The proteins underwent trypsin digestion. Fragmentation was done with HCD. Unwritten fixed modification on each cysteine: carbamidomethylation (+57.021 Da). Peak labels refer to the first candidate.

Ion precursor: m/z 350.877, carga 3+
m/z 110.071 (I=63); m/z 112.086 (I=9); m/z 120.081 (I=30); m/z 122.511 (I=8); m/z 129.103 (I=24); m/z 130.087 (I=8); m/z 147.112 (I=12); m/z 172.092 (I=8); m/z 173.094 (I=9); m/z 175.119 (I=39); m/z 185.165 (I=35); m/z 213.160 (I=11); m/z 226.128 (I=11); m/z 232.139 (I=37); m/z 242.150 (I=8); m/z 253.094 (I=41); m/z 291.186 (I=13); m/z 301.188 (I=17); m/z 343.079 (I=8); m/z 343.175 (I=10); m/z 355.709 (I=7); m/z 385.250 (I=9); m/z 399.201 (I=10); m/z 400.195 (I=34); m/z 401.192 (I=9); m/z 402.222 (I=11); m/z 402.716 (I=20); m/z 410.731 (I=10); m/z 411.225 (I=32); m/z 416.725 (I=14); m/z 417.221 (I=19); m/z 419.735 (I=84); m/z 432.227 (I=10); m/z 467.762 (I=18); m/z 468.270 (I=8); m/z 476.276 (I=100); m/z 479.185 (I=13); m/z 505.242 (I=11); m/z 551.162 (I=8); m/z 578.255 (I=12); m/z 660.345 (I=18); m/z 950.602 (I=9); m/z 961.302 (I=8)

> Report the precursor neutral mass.
From (m/z − 1.00728) × 3 we get 1049.609 Da.

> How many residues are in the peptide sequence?
Peptide length = 8 residues.

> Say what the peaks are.
- 110.071: immonium H
- 112.086: immonium R-NH3
- 175.119: y1
- 185.165: a2
- 213.160: b2
- 226.128: y3-NH3++
- 242.150: internal-LQ
- 291.186: y4++
- 355.709: y5++
- 410.731: y6-H2O++
- 411.225: y6-NH3++
- 419.735: y6++
- 467.762: y7-NH3++
- 476.276: y7++

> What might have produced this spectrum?
VLQEIHRR (confident)

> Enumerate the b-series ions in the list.
b2.

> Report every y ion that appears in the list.
y1, y4, y5, y6 and y7.

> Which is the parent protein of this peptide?
Inactive dipeptidyl peptidase 10 (Dpp10, Q6NXK7, Mus musculus), residues 612 to 619.